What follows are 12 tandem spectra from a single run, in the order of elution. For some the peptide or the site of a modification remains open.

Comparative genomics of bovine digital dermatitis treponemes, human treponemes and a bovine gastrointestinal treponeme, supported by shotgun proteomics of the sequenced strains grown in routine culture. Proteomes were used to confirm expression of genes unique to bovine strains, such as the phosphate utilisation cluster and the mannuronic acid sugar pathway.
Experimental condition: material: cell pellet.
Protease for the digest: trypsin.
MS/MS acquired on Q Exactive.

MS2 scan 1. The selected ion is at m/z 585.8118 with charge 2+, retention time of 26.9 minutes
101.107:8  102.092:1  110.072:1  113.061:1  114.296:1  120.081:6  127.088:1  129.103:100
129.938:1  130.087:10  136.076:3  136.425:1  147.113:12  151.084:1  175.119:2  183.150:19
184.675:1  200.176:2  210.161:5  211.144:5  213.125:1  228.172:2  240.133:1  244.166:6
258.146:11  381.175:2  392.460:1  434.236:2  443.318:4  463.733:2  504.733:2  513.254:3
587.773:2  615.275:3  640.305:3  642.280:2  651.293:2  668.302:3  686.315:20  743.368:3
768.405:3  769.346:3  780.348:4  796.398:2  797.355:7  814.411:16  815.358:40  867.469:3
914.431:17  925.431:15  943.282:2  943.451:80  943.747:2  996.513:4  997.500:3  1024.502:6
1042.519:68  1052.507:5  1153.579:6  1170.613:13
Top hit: KVEAAQFVEK with a sodium ion in place of a proton (+21.982 Da) (unlocalised)
Conf.: strong
Fragment assignments: 147.113 = y1, 743.368 = y6, 814.411 = y7, 943.451 = y8, 1042.519 = y9, 228.172 = b2, 1024.502 = b9, 129.103 = y1-H2O, 130.087 = y1-NH3, 796.398 = y7-H2O, 925.431 = y8-H2O, 513.254 = y9-NH3^2, 210.161 = b2-H2O, 211.144 = b2-NH3, 101.107 = a1, 200.176 = a2, 996.513 = a9, 1170.613 = prec, 120.081 = F immonium

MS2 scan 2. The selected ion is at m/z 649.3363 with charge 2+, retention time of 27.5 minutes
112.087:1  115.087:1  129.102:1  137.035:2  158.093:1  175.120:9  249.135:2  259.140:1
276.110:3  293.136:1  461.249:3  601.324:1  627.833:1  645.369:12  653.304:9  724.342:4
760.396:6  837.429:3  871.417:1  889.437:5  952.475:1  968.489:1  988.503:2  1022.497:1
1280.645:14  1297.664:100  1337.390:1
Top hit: H[Oxidation]RVEDALNATR
Conf.: moderate
Fragment assignments: 175.120 = y1, 461.249 = y4, 645.369 = y6, 760.396 = y7, 889.437 = y8, 988.503 = y9, 653.304 = b5, 724.342 = b6, 837.429 = b7, 1022.497 = b9, 158.093 = y1-NH3, 259.140 = y2-NH3, 871.417 = y8-H2O, 293.136 = b2-NH3, 1297.664 = prec, 112.087 = R-NH3 immonium

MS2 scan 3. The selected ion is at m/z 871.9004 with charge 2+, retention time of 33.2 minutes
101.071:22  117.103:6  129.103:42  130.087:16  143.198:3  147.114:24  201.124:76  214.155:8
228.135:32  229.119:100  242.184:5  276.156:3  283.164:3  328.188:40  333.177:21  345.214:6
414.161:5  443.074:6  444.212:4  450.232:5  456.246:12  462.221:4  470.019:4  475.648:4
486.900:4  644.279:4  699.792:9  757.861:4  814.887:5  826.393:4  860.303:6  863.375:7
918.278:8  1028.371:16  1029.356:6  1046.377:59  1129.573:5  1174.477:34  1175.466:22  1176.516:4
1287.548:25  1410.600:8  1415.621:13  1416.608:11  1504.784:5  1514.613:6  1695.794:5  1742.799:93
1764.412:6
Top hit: DLVQLKGESC[Carbamidomethyl]EEGEK plus a sodium ion in place of a proton (+21.982 Da), site not determined
Conf.: strong
Fragment assignments: 147.114 = y1, 276.156 = y2, 333.177 = y3, 462.221 = y4, 860.303 = y7, 1046.377 = y9, 1174.477 = y10, 1287.548 = y11, 644.279 = y11^2, 1415.621 = y12, 229.119 = b2, 328.188 = b3, 456.246 = b4, 1410.600 = b12, 129.103 = y1-H2O, 130.087 = y1-NH3, 444.212 = y4-H2O, 1028.371 = y9-H2O, 1029.356 = y9-NH3, 699.792 = y12-NH3^2, 201.124 = a2, 863.375 = prec-NH3^2, 1742.799 = prec, 228.135 = int(VQ), 101.071 = Q immonium

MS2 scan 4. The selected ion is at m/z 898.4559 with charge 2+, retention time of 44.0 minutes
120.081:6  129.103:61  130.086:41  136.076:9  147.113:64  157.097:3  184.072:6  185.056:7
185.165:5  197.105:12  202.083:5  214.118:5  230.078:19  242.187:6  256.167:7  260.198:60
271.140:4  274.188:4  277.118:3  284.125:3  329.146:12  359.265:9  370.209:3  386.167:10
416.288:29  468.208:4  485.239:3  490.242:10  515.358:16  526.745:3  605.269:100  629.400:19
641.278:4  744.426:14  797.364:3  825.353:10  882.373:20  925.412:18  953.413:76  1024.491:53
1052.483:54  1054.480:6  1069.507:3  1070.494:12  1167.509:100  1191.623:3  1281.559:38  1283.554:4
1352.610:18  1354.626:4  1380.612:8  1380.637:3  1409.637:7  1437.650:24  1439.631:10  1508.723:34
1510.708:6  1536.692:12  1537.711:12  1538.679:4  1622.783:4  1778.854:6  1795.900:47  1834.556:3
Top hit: GRFEDGYGAVN[Deamidated]NVGVIK
Conf.: very strong
Fragment assignments: 147.113 = y1, 260.198 = y2, 359.265 = y3, 416.288 = y4, 515.358 = y5, 629.400 = y6, 744.426 = y7, 490.242 = b4, 605.269 = b5, 825.353 = b7, 882.373 = b8, 953.413 = b9, 1052.483 = b10, 526.745 = b10^2, 1167.509 = b11, 1281.559 = b12, 641.278 = b12^2, 1380.612 = b13, 1437.650 = b14, 129.103 = y1-H2O, 130.086 = y1-NH3, 242.187 = y2-H2O, 197.105 = b2-NH3, 468.208 = b9-H2O^2, 797.364 = a7, 1024.491 = a10, 1795.900 = prec, 157.097 = int(VG), 202.083 = int(N[Deamidated]N-CO), 214.118 = int(NV), 230.078 = int(N[Deamidated]N), 256.167 = int(VGV), 271.140 = int(NVG), 277.118 = int(FE), 329.146 = int(VN[Deamidated]N), 370.209 = int(NVGV), 386.167 = int(N[Deamidated]NVG), 120.081 = F immonium, 136.076 = Y immonium

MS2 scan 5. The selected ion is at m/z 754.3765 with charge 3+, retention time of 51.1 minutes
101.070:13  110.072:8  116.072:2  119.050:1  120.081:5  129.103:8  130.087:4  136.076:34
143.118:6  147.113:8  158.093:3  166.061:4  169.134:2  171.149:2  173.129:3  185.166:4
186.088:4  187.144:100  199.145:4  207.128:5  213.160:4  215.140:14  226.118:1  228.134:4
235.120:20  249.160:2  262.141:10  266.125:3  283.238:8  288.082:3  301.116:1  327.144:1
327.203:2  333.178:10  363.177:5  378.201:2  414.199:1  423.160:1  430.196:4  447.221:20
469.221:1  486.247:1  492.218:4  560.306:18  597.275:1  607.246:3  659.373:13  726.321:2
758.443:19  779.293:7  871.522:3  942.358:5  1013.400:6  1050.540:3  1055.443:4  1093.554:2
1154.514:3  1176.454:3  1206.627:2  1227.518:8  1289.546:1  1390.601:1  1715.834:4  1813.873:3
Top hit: TIYAPHQEN[Deamidated]GDYIVVINADK
Conf.: strong
Fragment assignments: 147.113 = y1, 262.141 = y2, 333.178 = y3, 447.221 = y4, 560.306 = y5, 659.373 = y6, 758.443 = y7, 871.522 = y8, 1206.627 = y11, 1715.834 = y15, 215.140 = b2, 378.201 = b3, 1227.518 = b11, 1390.601 = b12, 129.103 = y1-H2O, 130.087 = y1-NH3, 430.196 = y4-NH3, 187.144 = a2, 158.093 = int(NA-CO), 171.149 = int(VV-CO), 185.166 = int(IV-CO), 186.088 = int(NA), 199.145 = int(VV), 213.160 = int(IV), 228.134 = int(IN), 235.120 = int(PH), 266.125 = int(HQ), 288.082 = int(N[Deamidated]GD), 301.116 = int(NAD), 327.203 = int(VIN), 363.177 = int(PHQ), 414.199 = int(INAD), 469.221 = int(YAPH), 492.218 = int(PHQE), 607.246 = int(PHQEN[Deamidated]), 101.070 = Q immonium, 110.072 = H immonium, 136.076 = Y immonium

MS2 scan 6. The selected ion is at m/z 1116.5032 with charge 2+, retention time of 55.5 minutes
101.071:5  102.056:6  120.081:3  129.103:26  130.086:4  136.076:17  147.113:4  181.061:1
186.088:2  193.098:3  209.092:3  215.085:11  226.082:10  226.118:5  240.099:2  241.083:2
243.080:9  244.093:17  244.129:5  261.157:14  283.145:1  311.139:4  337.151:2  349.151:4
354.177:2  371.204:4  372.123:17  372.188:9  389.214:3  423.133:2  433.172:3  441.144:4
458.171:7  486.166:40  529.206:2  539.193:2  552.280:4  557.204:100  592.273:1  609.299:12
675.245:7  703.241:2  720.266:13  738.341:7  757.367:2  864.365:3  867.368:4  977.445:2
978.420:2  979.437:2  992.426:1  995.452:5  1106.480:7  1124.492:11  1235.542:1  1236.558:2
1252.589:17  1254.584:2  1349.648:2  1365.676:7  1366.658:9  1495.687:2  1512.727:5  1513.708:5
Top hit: C[Pyro-carbamidomethyl]VENAYFIKEQEEGYQNK
Conf.: moderate
Fragment assignments: 147.113 = y1, 261.157 = y2, 389.214 = y3, 552.280 = y4, 609.299 = y5, 738.341 = y6, 995.452 = y8, 1124.492 = y9, 1252.589 = y10, 1365.676 = y11, 1512.727 = y12, 243.080 = b2, 372.123 = b3, 486.166 = b4, 557.204 = b5, 720.266 = b6, 129.103 = y1-H2O, 130.086 = y1-NH3, 244.129 = y2-NH3, 371.204 = y3-H2O, 372.188 = y3-NH3, 592.273 = y5-NH3, 977.445 = y8-H2O, 978.420 = y8-NH3, 1106.480 = y9-H2O, 1235.542 = y10-NH3, 539.193 = b5-H2O, 703.241 = b6-NH3, 215.085 = a2, 458.171 = a4, 529.206 = a5, 186.088 = int(NA), 226.082 = int(EN-H2O), 244.093 = int(EN), 283.145 = int(YF-CO), 311.139 = int(YF), 349.151 = int(NAY), 101.071 = Q immonium, 102.056 = E immonium, 120.081 = F immonium, 136.076 = Y immonium

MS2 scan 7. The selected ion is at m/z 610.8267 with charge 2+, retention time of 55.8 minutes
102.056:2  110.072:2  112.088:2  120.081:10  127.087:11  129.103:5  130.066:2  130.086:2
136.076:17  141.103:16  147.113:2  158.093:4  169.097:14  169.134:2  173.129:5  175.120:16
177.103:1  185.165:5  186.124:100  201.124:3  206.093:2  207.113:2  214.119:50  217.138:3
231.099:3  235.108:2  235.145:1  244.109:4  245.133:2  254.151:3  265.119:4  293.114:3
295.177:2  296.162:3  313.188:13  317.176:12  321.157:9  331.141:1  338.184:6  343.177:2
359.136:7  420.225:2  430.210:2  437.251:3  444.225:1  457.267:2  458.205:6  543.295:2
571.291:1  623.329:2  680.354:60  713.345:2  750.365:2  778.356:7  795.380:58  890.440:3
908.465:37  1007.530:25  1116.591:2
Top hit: NVVLN[Deamidated]GWVYR
Conf.: very strong
Fragment assignments: 175.120 = y1, 338.184 = y2, 437.251 = y3, 623.329 = y4, 680.354 = y5, 795.380 = y6, 908.465 = y7, 1007.530 = y8, 214.119 = b2, 313.188 = b3, 158.093 = y1-NH3, 321.157 = y2-NH3, 420.225 = y3-NH3, 778.356 = y6-NH3, 295.177 = b3-H2O, 296.162 = b3-NH3, 186.124 = a2, 244.109 = int(GW), 343.177 = int(GWV), 359.136 = int(N[Deamidated]GW), 458.205 = int(N[Deamidated]GWV), 112.088 = R-NH3 immonium, 136.076 = Y immonium

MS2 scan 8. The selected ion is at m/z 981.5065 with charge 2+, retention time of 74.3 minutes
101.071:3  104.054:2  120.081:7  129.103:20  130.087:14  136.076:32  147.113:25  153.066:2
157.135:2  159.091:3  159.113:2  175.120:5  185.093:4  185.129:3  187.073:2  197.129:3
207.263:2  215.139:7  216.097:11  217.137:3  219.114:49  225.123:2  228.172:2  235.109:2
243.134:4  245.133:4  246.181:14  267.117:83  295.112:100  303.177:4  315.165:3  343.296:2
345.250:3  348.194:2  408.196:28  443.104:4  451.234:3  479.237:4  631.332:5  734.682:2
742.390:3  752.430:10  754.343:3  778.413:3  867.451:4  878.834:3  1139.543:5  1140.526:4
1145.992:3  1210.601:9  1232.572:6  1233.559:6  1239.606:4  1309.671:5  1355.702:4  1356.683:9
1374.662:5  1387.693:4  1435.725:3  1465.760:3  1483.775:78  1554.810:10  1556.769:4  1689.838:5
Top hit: YMIAPSFTALDAVSQVVK with a sodium ion in place of a proton (+21.982 Da) (unlocalised)
Conf.: weak
Fragment assignments: 147.113 = y1, 246.181 = y2, 345.250 = y3, 867.451 = y8, 1483.775 = y14, 742.390 = y14^2, 1554.810 = y15, 295.112 = b2, 408.196 = b3, 479.237 = b4, 1232.572 = b11, 129.103 = y1-H2O, 130.087 = y1-NH3, 228.172 = y2-H2O, 1465.760 = y14-H2O, 267.117 = a2, 157.135 = int(IA-CO), 185.093 = int(PS), 185.129 = int(IA), 216.097 = int(SQ), 217.137 = int(MI-CO), 235.109 = int(SF), 245.133 = int(MI), 315.165 = int(VSQ), 101.071 = Q immonium, 104.054 = M immonium, 120.081 = F immonium, 136.076 = Y immonium

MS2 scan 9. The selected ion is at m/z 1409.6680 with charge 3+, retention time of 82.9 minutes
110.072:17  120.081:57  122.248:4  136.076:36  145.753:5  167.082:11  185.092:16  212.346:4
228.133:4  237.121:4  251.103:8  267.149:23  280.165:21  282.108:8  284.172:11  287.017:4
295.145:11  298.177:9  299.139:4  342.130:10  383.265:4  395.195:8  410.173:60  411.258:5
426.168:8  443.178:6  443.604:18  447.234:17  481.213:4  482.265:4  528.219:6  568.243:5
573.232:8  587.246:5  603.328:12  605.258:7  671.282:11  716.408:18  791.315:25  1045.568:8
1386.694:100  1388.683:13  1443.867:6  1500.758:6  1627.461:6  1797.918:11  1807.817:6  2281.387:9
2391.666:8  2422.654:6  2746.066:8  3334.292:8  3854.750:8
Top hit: FFDYYTANPGSTFDADYNLLDPSIIPEN[Deamidated]TEVLGVYHK
Conf.: strong
Fragment assignments: 284.172 = y2, 447.234 = y3, 603.328 = y5, 716.408 = y6, 1045.568 = y9, 1386.694 = y12, 295.145 = b2, 410.173 = b3, 573.232 = b4, 267.149 = a2, 167.082 = int(PS-H2O), 185.092 = int(PS), 228.133 = int(NL), 280.165 = int(PSI-H2O), 298.177 = int(PSI), 342.130 = int(PEN[Deamidated]), 411.258 = int(PSII), 426.168 = int(FDY), 443.178 = int(PEN[Deamidated]T), 605.258 = int(PGSTFD), 110.072 = H immonium, 120.081 = F immonium, 136.076 = Y immonium

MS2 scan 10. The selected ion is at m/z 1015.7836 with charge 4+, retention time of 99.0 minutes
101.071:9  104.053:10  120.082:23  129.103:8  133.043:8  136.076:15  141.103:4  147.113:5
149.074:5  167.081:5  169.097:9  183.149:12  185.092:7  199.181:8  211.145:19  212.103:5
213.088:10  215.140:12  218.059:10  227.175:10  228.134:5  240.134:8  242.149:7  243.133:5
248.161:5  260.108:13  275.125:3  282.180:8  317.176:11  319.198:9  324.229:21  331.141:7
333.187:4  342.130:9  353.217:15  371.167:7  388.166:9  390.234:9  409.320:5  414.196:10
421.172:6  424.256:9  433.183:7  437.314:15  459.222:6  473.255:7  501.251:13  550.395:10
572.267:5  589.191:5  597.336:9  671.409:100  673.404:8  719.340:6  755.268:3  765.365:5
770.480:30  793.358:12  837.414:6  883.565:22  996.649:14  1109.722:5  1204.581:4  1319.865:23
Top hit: GC[Carbamidomethyl]LGIYEPDESC[Carbamidomethyl]PSLFSADINAIQTPLLILVPALAATK via the M+2 peak
Conf.: strong
Fragment assignments: 147.113 = y1, 248.161 = y2, 319.198 = y3, 390.234 = y4, 671.409 = y7, 770.480 = y8, 883.565 = y9, 996.649 = y10, 1109.722 = y11, 1319.865 = y13, 218.059 = b2, 331.141 = b3, 388.166 = b4, 501.251 = b5, 793.358 = b7, 129.103 = y1-H2O, 473.255 = a5, 765.365 = a7, 141.103 = int(PA-CO), 167.081 = int(PS-H2O), 169.097 = int(PA), 183.149 = int(PL-CO), 185.092 = int(PS), 199.181 = int(LL-CO), 211.145 = int(PL), 213.088 = int(PD), 227.175 = int(LL), 228.134 = int(IN), 242.149 = int(IQ), 282.180 = int(PAL), 324.229 = int(PLL), 342.130 = int(EPD), 353.217 = int(PALA), 414.196 = int(ADIN), 421.172 = int(FSAD), 424.256 = int(PALAA), 437.314 = int(PLLI), 550.395 = int(PLLIL), 589.191 = int(PDESC[Carbamidomethyl]), 101.071 = Q immonium, 120.082 = F immonium, 133.043 = C(cam) immonium, 136.076 = Y immonium

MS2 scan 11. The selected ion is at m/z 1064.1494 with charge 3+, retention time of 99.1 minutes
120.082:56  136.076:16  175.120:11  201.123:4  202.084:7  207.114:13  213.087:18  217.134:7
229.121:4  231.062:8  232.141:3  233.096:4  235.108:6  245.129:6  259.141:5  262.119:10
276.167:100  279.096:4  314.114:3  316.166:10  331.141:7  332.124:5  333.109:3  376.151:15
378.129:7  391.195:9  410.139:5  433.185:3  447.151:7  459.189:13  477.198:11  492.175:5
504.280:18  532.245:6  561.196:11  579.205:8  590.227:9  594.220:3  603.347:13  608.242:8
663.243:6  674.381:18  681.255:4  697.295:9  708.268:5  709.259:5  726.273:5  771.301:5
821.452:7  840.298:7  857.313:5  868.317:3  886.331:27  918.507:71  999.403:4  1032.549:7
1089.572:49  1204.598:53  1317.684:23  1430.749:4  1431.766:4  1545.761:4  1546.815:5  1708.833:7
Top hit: DDFNSFMPDYTM[Oxidation]YDLIDGNPFAVLDTR via the M+2 peak
Conf.: strong
Fragment assignments: 175.120 = y1, 276.167 = y2, 391.195 = y3, 504.280 = y4, 603.347 = y5, 674.381 = y6, 821.452 = y7, 918.507 = y8, 1032.549 = y9, 1089.572 = y10, 1204.598 = y11, 1317.684 = y12, 1430.749 = y13, 231.062 = b2, 378.129 = b3, 492.175 = b4, 579.205 = b5, 726.273 = b6, 857.313 = b7, 259.141 = y2-NH3, 561.196 = b5-H2O, 708.268 = b6-H2O, 840.298 = b7-NH3, 201.123 = int(DL-CO), 202.084 = int(NS), 207.114 = int(SF-CO), 213.087 = int(PD), 217.134 = int(PF-CO), 229.121 = int(DL), 235.108 = int(SF), 245.129 = int(PF), 262.119 = int(FN), 279.096 = int(DY), 316.166 = int(PFA), 376.151 = int(PDY), 477.198 = int(PDYT), 120.082 = F immonium, 136.076 = Y immonium

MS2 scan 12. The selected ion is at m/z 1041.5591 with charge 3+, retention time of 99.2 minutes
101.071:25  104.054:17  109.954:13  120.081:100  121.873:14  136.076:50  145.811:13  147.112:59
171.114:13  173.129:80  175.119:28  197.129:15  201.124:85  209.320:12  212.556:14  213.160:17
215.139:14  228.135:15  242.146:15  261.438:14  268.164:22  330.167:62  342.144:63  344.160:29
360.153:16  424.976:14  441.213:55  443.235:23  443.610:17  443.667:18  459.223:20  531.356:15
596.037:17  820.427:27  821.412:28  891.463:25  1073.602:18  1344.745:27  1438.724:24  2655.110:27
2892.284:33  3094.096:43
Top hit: TVEIYSGATDIGQGIATVLVQIAC[Carbamidomethyl]ETLGLK via the M+2 peak
Conf.: strong
Fragment assignments: 147.112 = y1, 531.356 = y5, 820.427 = y7, 891.463 = y8, 1344.745 = y12, 201.124 = b2, 330.167 = b3, 821.412 = b8, 173.129 = a2, 101.071 = Q immonium, 136.076 = Y immonium